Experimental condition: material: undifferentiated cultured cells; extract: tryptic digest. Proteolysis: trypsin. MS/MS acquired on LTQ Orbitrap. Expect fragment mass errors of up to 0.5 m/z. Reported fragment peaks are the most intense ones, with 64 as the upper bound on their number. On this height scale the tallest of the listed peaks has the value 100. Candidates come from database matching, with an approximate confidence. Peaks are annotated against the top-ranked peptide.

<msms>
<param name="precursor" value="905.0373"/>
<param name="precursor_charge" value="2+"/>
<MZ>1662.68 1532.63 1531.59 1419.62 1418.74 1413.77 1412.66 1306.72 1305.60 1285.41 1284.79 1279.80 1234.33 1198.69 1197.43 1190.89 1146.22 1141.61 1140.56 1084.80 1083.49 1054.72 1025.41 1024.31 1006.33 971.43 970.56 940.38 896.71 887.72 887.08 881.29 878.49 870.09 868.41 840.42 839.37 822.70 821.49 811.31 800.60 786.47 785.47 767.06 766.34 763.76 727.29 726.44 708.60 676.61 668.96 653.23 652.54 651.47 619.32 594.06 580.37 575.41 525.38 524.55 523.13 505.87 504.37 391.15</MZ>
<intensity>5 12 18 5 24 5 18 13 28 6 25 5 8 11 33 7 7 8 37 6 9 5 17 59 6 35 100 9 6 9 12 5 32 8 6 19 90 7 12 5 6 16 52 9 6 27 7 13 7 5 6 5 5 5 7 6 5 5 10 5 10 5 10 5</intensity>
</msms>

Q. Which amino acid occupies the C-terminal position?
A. It is lysine (K).

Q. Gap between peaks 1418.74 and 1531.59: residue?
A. Taking the difference yields 112.85, in agreement with leucine or isoleucine (L/I), residue mass 113.08.

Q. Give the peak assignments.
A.
| m/z | ion |
|---|---|
| 391.15 | y3 +LMK |
| 504.37 | y4 +L |
| 575.41 | y5 +A |
| 785.47 | y7 +PL |
| 970.56 | y9 +GQ |
| 1083.49 | y10 +I |
| 1140.56 | y11 +G |
| 1197.43 | y12 +G |
| 1284.79 | y13 +S |
| 1412.66 | y15 +GA |
| 763.76 | y16++ +L |
| 525.38 | b6 |
| 726.44 | b9 +SGG |
| 839.37 | b10 +I |
| 1024.31 | b12 +GQ |
| 1305.60 | b15 +PLA |
| 1418.74 | b16 +L |
| 1531.59 | b17 +L |
| 1662.68 | b18 +M |
| 594.06 | b7-H2O |
| 651.47 | b8-H2O |
| 821.49 | b10-H2O |
| 878.49 | b11-H2O |
| 1006.33 | b12-H2O |
| 868.41 | a11 |
| 727.29 | b9 isotope |
| 786.47 | y7 isotope |
| 840.42 | b10 isotope |
| 971.43 | y9 isotope |
| 1025.41 | b12 isotope |
| 1141.61 | y11 isotope |
| 1306.72 | b15 isotope |
| 1413.77 | y15 isotope |
| 1419.62 | b16 isotope |
| 1532.63 | b17 isotope |

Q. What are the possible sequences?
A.
* VAILGASGGIGQPLALLMK | confident